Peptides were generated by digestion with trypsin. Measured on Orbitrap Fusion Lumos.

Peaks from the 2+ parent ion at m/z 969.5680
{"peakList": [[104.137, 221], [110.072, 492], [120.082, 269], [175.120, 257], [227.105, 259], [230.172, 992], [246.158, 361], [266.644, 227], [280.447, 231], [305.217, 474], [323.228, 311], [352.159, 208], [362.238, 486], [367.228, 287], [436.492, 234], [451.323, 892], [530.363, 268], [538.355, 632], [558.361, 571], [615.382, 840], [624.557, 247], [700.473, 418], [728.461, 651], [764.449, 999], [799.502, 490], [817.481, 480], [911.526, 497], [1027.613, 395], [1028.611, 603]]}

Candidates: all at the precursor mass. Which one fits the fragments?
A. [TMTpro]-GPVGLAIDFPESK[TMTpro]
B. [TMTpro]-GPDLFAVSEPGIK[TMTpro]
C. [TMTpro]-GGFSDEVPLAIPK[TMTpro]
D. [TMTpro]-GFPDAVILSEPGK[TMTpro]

Candidate A. Number of matched b and y ions: 10 for A, 2 for B, 2 for C and 2 for D.

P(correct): 0.99
Labelled peaks:
764.45 → y4
451.32 → y1
615.38 → b4
728.46 → b5
538.36 → y2
558.36 → b3
911.53 → y5
799.50 → b6
362.24 → b1
305.22 → tag ion
700.47 → a5
1027.61 → b8
120.08 → imm. F
530.36 → a3
227.11 → internal PE